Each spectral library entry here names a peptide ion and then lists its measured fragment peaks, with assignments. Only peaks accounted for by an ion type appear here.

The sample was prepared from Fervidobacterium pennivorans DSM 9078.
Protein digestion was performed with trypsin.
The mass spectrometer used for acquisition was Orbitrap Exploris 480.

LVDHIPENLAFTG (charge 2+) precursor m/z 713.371
{120.081, 100} <F immonium>
{159.076, 8} <y2-H2O>
{177.087, 38} <y2>
{185.165, 20} <a2>
{213.160, 45} <b2>
{348.203, 8} <internal HIP>
{437.250, 11} <a4>
{454.230, 7} <internal IPEN>
{459.739, 16} <b8++>
{465.246, 29} <b4>
{516.281, 9} <b9++>
{550.333, 21} <a5>
{578.330, 49} <b5>
{918.467, 49} <b8>
{1031.554, 18} <b9>
{1102.590, 25} <b10>
Match confidence: very strong